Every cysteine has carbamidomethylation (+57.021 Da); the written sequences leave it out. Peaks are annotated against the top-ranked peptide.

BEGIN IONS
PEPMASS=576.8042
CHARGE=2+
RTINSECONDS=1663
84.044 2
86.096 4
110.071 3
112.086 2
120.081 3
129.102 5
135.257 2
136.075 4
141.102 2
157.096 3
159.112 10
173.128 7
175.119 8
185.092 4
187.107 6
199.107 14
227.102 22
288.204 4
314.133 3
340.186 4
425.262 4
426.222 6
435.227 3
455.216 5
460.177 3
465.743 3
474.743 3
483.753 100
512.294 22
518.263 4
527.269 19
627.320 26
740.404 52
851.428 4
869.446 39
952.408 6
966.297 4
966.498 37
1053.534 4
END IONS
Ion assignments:
84.044: imm. E-H2O
86.096: imm. L/I
110.071: imm. H
112.086: imm. R-NH3
157.096: SP-CO internal
159.112: a2
175.119: y1
185.092: SP internal
187.107: b2
199.107: PE-CO internal
227.102: PE internal
288.204: y2
314.133: SPE internal
340.186: PEL internal
425.262: y3
426.222: y7-H2O 2+
435.227: y7 2+
455.216: PELD internal
474.743: y8-H2O 2+
483.753: y8 2+
512.294: y4
518.263: y9-H2O 2+
527.269: y9 2+
627.320: y5
740.404: y6
869.446: y7
966.498: y8
1053.534: y9
Plausible peptides:
#1 VSPELDSHLR, probability 99%
Modified residues: none; Elemental formula: C49H81N15O17; Monoisotopic mass: 1151.5935 Da; Mass error: +0.3 ppm; Intensity explained: 91%; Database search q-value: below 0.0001; From protein: lipoate--protein ligase (TGME49_271820, S8EYM8); Neutral mass: 1151.594 Da; Order taken from the database: none

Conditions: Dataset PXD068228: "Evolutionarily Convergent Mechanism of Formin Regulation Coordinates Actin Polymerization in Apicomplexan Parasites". Organism of origin: Toxoplasma gondii ME49. Recorded for this sample: strain: ME49; extract: in-gel tryptic digest. Proteins were proteolysed with trypsin. The spectra were recorded on Orbitrap Eclipse.